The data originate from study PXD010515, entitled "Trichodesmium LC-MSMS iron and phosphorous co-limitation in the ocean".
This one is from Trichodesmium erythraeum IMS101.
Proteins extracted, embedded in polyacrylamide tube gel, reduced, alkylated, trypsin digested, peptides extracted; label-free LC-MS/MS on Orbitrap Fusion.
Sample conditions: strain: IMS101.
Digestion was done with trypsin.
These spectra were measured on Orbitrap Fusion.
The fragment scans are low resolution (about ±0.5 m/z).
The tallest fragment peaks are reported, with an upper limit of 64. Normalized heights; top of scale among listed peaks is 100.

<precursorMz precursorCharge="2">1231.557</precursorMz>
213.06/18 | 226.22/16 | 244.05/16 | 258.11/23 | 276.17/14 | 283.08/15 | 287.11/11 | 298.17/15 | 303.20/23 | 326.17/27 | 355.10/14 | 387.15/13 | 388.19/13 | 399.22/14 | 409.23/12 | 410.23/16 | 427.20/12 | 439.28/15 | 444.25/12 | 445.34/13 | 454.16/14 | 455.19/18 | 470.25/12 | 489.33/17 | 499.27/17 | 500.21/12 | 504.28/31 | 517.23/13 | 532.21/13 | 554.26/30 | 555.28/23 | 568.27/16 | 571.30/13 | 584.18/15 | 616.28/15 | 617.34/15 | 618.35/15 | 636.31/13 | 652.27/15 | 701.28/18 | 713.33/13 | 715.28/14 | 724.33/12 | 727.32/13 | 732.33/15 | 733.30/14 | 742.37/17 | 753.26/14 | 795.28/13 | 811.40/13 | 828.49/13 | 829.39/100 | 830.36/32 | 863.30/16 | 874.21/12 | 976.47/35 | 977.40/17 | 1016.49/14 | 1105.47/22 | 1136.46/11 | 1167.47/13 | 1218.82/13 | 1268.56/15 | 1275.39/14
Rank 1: GMNLTDGEGTAFYEFPDILDEK
Confidence: highly likely
Elemental formula: C109H160N24O39S; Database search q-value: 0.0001; Protein match: heme oxygenase (biliverdin-producing) (Tery_0335, Q119L5)
Peak identities:
y2-H2O 258.11
y2 276.17
b3 303.20
a4 388.19
b4-NH3 399.22
b5-H2O 499.27
y4 504.28
b5 517.23
y5 617.34
y6-NH3 715.28
y6 732.33
y7-H2O 811.40
y7 829.39
y7 13C 830.36
y8 976.47
y8 13C 977.40
y9 1105.47
y10 1268.56